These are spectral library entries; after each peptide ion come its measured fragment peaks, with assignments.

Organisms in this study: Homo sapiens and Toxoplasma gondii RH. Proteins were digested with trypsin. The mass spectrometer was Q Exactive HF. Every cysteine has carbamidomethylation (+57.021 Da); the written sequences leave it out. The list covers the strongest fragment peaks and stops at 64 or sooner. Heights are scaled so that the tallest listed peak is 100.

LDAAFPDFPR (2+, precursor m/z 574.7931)
    110.072 6
    120.081 16 (F immonium)
    129.103 9
    130.087 4
    136.076 9
    147.113 7
    159.092 5
    175.119 11 (y1)
    187.108 6
    191.119 7 (AF-CO internal)
    201.124 14 (a2)
    204.135 4
    219.114 6 (AF internal)
    229.119 16 (b2)
    233.165 4
    258.108 4 (DAA internal)
    260.197 7
    272.172 6 (y2)
    300.155 12 (b3)
    314.208 11
    316.160 6
    318.181 4
    344.146 4
    348.194 4
    419.241 27 (y3)
    430.230 17
    440.179 6
    443.216 4
    452.220 6 (y8-NH3 2+)
    470.243 5
    473.307 6
    475.228 5
    487.258 25
    491.780 4
    504.265 6
    507.266 6
    534.271 4 (y4)
    539.247 8
    580.263 8
    588.778 26
    598.280 9
    604.235 8
    608.311 6
    616.295 8
    631.321 100 (y5)
    638.316 22
    656.323 11
    674.351 25
    692.310 6
    706.373 14
    762.380 21
    767.383 9
    769.353 9
    778.393 65 (y6)
    787.430 18
    830.486 13
    849.429 45 (y7)
    854.401 8
    865.404 8
    903.428 28
    918.471 27
    920.465 55 (y8)
    1035.489 41 (y9)
    1176.551 60
Chance of being right: 99%

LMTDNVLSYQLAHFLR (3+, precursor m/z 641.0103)
    110.072 3 (H immonium)
    120.081 7 (F immonium)
    129.103 3
    136.076 4 (Y immonium)
    143.118 1
    147.113 3
    159.092 2
    169.098 1
    169.134 6
    171.114 1
    173.129 1
    175.120 7 (y1)
    183.150 1
    191.119 2
    197.129 2
    201.124 2
    210.547 2
    214.120 1
    219.113 1
    224.103 2
    229.118 2
    235.119 3
    246.128 3
    249.516 1
    260.197 2
    275.695 1
    288.204 3 (y2)
    324.230 2
    329.145 2 (DNV internal)
    331.126 4 (TDN internal)
    340.154 2
    379.207 2
    401.283 3
    430.194 3 (TDNV internal)
    435.275 6 (y3)
    513.350 24
    537.289 4
    566.345 4
    572.333 6 (y4)
    590.843 9
    610.325 9
    619.333 9
    624.315 6
    631.862 6
    639.373 100
    668.339 8
    748.393 16
    756.454 12 (y6)
    765.384 27
    831.409 20
    878.481 16
    884.512 18 (y7)
    889.453 9
    1036.539 16
    1047.570 24 (y8)
    1082.590 12
    1100.618 14
    1134.611 90 (y9)
    1247.689 67 (y10)
    1314.915 15
Chance of being right: 90%

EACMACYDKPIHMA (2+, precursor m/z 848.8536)
    133.043 5 (C(cam) immonium)
    175.119 5
    216.084 5
    269.106 5
    343.108 25 (b3-H2O)
    348.203 7 (PIH internal)
    358.155 17 (y3)
    361.118 21 (b3)
    363.115 10 (ACM internal)
    457.196 5
    474.144 8 (b4-H2O)
    568.294 30 (y5)
    591.325 5
    607.307 7
    609.291 6
    623.779 7
    647.325 7
    663.318 5
    686.337 5
    696.389 21 (y6)
    704.346 62
    711.204 5
    728.235 10
    754.388 13
    775.367 5
    777.359 7
    799.395 8
    803.410 15
    811.418 11 (y7)
    830.429 17
    832.393 8
    839.381 10
    841.414 6
    864.389 6
    872.384 8
    880.626 11
    885.422 14
    901.408 8
    908.395 6
    914.421 17
    928.425 10
    936.921 23
    942.470 17
    950.487 7
    957.457 14 (y8-NH3)
    963.441 9
    974.484 45 (y8)
    985.457 25
    991.478 19
    1017.460 7
    1034.474 35
    1045.466 14
    1079.524 32
    1089.528 21
    1096.447 12
    1107.531 11
    1116.493 34 (y9-H2O)
    1118.479 19
    1124.580 25
    1134.511 41 (y9)
    1195.517 17
    1205.559 69 (y10)
    1246.552 100
    1336.585 29 (y11)
Chance of being right: 99%